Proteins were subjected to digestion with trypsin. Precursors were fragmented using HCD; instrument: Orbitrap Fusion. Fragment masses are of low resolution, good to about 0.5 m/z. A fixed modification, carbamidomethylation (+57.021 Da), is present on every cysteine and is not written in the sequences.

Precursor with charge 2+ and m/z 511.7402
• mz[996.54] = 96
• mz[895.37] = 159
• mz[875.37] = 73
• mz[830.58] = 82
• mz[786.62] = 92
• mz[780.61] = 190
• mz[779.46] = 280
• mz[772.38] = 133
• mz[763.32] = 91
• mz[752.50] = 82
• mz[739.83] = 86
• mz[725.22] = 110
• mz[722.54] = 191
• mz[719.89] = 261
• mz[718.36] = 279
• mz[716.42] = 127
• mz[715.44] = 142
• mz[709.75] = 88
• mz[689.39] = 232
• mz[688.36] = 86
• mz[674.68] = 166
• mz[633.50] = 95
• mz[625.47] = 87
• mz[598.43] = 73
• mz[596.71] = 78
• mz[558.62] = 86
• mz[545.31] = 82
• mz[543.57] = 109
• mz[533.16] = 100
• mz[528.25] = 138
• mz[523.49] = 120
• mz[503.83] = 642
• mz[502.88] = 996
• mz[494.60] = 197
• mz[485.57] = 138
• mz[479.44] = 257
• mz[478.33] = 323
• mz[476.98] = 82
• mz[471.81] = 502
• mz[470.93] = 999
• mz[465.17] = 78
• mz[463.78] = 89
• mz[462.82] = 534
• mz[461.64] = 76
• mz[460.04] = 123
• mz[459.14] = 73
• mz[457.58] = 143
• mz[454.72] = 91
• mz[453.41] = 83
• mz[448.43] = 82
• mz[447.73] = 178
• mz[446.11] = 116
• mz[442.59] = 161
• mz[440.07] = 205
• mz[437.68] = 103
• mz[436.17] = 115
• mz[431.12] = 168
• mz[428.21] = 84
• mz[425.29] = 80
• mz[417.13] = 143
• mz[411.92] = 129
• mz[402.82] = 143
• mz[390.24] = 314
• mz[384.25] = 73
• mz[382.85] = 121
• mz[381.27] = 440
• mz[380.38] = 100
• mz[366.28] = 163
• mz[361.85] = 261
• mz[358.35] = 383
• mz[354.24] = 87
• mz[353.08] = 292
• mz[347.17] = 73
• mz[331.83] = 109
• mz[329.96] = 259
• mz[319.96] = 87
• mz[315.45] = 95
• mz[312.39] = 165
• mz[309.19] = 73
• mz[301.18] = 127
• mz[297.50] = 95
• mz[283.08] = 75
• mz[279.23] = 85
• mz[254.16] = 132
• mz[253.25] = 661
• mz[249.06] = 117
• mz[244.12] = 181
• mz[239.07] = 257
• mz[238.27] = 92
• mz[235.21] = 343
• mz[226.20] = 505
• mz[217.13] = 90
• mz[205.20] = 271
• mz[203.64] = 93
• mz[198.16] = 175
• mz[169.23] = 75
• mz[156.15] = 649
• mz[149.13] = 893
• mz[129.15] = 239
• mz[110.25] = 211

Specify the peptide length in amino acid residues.
Length: 9 residues.

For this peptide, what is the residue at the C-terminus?
Histidine, i.e. H.

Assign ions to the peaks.
502.88 -> precursor-H2O++ | 253.25 -> y(2) | 156.15 -> y(1) | 226.20 -> b(2)-H2O | 381.27 -> y(3) | 235.21 -> y(2)-H2O | 478.33 -> y(4) | 390.24 -> y(7)++ | 779.46 -> y(7) | 361.85 -> y(6)++ | 110.25 -> imm H | 722.54 -> y(6) | 244.12 -> b(2) | 447.73 -> y(8)++ | 528.25 -> b(5)-NH3 | 301.18 -> b(3) | 625.47 -> y(5) | 545.31 -> b(5) | 425.29 -> b(8)-H2O++ | 283.08 -> b(3)-H2O

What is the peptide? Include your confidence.
QDGPM[+15.9949]PKPH, 0.99

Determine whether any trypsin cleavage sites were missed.
Zero.

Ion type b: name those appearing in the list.
b2, b3 and b5.

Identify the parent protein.
Vesicle-associated membrane protein-associated protein A (VAPA, Q9P0L0), residues 155 to 163.